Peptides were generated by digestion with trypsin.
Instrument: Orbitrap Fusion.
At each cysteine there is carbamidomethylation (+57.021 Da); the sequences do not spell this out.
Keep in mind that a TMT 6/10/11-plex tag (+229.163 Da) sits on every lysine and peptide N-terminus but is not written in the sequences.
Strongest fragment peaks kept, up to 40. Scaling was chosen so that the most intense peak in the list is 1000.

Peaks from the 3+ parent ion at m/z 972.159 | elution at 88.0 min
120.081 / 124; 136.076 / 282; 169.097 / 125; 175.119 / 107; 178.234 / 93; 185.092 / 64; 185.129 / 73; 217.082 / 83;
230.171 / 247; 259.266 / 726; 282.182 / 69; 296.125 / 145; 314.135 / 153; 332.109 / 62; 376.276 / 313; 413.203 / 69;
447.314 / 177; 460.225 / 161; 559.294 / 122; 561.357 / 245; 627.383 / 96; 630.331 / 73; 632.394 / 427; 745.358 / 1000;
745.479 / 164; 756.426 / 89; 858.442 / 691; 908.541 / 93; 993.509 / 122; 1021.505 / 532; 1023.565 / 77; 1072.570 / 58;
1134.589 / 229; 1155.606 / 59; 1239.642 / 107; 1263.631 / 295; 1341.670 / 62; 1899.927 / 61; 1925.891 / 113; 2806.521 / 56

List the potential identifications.
DDVADLYLEPSEVSEDYIANAK
Estimated confidence: 99%
Other contenders: none close

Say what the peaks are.
136.076 → imm. Y
185.092 → int. PS
185.129 → int. IA
217.082 → int. SE
230.171 → intact tag
296.125 → int. EPS-H2O
314.135 → int. EPS
332.109 → int. SED
376.276 → y1
413.203 → int. PSEV
447.314 → y2
460.225 → b2
559.294 → b3
561.357 → y3
630.331 → b4
632.394 → y4
745.358 → b5
745.479 → y5
858.442 → b6
908.541 → y6
993.509 → a7
1021.505 → b7
1023.565 → y7
1134.589 → b8
1239.642 → y9
1263.631 → b9

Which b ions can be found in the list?
b2, b3, b4, b5, b6, b7, b8 and b9.

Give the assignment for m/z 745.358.
mz=745.358; ion=b5; description=the first 5 residues (DDVAD), charge 1+

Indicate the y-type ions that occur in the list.
y1, y2, y3, y4, y5, y6, y7 and y9.

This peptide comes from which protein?
5-dehydro-2-deoxygluconokinase (iolC, P42414), residues 118 to 139.